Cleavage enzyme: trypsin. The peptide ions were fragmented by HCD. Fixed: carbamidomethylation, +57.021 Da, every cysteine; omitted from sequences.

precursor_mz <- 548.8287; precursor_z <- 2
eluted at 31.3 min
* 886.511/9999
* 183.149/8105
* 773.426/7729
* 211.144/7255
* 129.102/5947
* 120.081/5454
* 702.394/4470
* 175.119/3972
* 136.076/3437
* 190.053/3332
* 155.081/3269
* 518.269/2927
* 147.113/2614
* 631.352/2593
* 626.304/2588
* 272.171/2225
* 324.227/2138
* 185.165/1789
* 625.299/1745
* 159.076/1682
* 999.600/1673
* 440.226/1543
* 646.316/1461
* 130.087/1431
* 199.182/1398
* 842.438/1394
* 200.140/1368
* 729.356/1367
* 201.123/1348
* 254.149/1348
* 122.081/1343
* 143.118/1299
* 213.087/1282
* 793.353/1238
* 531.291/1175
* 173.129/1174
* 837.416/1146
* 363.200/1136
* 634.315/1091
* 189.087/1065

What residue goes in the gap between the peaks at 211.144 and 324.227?
Taking the difference yields 113.083, in agreement with leucine or isoleucine (L/I), residue mass 113.084.

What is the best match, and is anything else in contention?
PLLAAISQQR (very high)

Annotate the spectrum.
int(IS-CO) at 173.129, y1 at 175.119, a2 at 183.149, int(IS) at 201.123, b2 at 211.144, b3 at 324.227, y4 at 518.269, y5 at 631.352, y6 at 702.394, y7 at 773.426, y8 at 886.511, y9 at 999.600